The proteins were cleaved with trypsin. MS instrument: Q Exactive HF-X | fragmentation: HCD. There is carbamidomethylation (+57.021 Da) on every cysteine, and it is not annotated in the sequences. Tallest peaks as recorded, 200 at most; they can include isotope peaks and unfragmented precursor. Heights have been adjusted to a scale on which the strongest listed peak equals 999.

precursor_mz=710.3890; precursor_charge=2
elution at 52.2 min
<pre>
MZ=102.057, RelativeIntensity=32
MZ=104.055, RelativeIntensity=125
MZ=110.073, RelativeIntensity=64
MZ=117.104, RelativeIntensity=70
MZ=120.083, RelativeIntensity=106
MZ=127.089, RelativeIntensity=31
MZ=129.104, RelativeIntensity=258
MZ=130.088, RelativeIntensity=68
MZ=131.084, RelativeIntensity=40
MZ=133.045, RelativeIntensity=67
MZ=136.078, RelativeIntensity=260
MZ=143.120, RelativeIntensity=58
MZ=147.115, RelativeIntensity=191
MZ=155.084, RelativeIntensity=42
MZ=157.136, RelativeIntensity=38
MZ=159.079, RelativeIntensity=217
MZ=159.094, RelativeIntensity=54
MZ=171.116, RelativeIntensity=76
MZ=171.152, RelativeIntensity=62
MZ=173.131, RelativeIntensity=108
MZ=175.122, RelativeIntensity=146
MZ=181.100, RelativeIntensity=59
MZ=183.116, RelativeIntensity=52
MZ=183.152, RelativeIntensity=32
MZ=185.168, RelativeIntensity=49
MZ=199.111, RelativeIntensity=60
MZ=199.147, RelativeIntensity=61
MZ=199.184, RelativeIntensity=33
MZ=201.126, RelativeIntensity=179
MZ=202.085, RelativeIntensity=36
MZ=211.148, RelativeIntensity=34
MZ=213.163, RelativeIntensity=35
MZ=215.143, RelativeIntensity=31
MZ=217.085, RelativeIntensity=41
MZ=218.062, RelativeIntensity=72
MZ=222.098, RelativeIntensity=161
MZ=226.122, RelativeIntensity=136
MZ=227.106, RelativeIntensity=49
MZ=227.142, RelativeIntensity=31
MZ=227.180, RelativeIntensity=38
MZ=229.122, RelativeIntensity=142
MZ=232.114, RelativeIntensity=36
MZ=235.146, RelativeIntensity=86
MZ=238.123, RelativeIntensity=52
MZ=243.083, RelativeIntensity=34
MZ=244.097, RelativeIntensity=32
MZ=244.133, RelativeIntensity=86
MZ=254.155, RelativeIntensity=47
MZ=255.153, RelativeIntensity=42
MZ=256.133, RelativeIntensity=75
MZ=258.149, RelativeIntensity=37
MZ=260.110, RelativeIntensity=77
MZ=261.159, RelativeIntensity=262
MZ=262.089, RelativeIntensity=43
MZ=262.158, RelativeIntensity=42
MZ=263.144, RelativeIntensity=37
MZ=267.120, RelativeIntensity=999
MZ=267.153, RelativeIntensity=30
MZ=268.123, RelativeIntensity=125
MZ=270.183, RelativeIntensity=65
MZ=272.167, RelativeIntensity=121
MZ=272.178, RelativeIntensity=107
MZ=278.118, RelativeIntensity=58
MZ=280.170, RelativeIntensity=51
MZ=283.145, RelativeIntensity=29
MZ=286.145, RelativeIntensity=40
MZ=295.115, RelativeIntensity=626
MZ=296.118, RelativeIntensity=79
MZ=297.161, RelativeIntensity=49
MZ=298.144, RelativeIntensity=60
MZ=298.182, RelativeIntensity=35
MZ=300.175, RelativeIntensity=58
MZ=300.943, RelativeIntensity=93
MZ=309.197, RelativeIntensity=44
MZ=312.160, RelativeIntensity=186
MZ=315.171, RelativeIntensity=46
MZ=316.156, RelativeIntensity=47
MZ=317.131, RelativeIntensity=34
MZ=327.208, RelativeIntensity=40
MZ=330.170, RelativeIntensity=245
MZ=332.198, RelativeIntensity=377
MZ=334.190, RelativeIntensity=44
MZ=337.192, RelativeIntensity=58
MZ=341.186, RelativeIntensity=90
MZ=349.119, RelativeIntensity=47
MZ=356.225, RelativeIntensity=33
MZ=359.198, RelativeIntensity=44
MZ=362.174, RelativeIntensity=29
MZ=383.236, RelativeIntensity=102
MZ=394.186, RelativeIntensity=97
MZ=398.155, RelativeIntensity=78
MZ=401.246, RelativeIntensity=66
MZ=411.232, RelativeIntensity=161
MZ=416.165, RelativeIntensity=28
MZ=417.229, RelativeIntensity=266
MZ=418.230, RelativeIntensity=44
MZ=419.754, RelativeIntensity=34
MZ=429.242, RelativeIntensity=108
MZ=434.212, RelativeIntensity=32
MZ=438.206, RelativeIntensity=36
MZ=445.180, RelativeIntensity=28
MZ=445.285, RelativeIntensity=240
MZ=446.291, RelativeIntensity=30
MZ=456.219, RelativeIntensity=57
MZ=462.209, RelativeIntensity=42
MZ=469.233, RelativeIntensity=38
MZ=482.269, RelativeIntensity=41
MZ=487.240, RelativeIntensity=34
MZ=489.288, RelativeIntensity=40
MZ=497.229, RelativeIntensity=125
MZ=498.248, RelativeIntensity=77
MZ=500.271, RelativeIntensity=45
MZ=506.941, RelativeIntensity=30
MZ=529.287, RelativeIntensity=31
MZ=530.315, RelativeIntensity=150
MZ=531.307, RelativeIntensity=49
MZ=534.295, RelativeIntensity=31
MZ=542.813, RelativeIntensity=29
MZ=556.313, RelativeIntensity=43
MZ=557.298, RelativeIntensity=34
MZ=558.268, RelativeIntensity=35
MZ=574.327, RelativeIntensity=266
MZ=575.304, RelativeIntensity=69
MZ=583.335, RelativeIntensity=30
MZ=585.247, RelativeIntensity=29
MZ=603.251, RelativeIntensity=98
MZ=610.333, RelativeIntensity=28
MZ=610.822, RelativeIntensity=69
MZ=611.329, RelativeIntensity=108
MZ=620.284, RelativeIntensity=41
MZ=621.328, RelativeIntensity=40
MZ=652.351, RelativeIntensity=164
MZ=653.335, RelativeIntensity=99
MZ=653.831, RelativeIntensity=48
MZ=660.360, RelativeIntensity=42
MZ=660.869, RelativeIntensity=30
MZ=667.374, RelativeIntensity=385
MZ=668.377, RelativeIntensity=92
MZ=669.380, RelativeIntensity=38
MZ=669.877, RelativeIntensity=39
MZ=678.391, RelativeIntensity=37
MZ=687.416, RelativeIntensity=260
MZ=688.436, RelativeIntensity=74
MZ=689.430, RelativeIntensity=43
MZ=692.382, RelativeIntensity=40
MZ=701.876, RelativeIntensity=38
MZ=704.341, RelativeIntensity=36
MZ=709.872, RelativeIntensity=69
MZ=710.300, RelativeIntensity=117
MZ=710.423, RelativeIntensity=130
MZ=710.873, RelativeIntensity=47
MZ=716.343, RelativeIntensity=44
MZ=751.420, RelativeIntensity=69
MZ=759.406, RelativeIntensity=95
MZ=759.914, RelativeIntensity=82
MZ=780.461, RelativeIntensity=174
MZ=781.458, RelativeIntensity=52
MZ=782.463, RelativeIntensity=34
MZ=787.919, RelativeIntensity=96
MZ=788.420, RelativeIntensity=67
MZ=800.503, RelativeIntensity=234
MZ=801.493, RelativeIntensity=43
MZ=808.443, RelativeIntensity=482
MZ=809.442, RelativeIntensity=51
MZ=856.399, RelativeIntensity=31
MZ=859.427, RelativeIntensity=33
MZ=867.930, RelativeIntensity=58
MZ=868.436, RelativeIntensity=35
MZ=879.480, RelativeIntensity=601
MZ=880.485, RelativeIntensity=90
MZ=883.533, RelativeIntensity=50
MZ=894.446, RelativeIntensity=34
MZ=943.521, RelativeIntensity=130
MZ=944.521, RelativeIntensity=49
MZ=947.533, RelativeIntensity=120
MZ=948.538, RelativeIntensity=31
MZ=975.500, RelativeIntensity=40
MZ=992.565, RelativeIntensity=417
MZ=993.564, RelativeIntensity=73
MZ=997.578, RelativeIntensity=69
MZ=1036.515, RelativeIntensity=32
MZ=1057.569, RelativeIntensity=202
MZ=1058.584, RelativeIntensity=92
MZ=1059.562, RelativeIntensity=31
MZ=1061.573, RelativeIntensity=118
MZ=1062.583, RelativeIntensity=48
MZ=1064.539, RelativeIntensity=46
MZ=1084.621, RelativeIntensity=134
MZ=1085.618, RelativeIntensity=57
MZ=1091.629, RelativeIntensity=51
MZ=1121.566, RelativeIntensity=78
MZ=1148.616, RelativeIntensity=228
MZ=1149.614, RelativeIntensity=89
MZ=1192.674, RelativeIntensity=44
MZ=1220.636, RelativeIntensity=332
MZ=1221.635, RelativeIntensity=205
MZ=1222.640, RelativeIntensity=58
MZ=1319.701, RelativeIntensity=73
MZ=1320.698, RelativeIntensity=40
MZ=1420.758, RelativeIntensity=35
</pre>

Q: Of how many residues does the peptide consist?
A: Peptide length = 13 residues.

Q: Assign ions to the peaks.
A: 147.115 (y1), 261.159 (y2), 332.198 (y3), 445.285 (y4), 574.327 (y5), 687.416 (y6), 800.503 (y7), 947.533 (y8), 1061.573 (y9), 1148.616 (y10), 159.079 (b2), 272.167 (b3), 359.198 (b4), 620.284 (b6), 975.500 (b9), 129.104 (y1-H2O), 130.088 (y1-NH3), 244.133 (y2-NH3), 315.171 (y3-NH3), 556.313 (y5-H2O), 557.298 (y5-NH3), 883.533 (y8-CH4SO), 997.578 (y9-CH4SO), 1084.621 (y10-CH4SO), 254.155 (b3-H2O), 341.186 (b4-H2O), 456.219 (b5-NH3), 603.251 (b6-NH3), 716.343 (b7-NH3), 131.084 (a2), 678.391 (parent-CH4SO^2), 701.876 (parent-NH3^2), 258.149 (internal GLS), 356.225 (internal LLE), 462.209 (internal LSNM[+15.9949]), 102.057 (imm. E), 104.055 (imm. M), 446.291 (y4 13C), 948.538 (y8 13C), 1062.583 (y9 13C), 1085.618 (y10-CH4SO 13C), 1149.614 (y10 13C)

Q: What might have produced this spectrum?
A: TGLSNM[+15.9949]LLEIANK
Estimated probability: 99%
Likely co-fragmented peptide: MYVCGPTVYNYIHIGNAR (3+), giving 175.122 (y1), 295.115 (b2), 394.186 (b3), 417.229 (y4), 530.315 (y5), 667.374 (y6), 780.461 (y7), 943.521 (y8), 1057.569 (y9), 1220.636 (y10), 1319.701 (y11), 1420.758 (y12)